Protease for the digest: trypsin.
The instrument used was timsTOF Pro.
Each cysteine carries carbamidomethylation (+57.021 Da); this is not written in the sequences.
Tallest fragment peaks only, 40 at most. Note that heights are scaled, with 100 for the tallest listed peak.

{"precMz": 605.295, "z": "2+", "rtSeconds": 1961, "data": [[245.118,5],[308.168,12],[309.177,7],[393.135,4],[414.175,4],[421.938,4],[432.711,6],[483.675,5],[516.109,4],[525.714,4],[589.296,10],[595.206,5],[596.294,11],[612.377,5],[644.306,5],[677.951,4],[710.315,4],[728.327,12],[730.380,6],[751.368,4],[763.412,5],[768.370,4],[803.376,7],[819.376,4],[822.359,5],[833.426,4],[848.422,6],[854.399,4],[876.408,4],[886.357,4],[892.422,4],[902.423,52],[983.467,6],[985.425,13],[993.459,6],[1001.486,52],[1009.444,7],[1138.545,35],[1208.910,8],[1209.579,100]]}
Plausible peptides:
1. AHVGDFTFTSK - 99%
Modifications: none
Elemental formula: C55H80N14O17
Intensity explained: 65%
Cleavages seen: 5 of 10
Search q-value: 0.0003
Stretches of unproven order: G4-D5, F6-T7, F8-K11
Fragment annotation: 730.380 is y6+, 902.423 is y8+, 1001.486 is y9+, 1138.545 is y10+, 308.168 is b3+, 728.327 is b7+, 983.467 is y9-H2O+, 710.315 is b7-H2O+, 596.294 is prec-H2O++, 1209.579 is prec+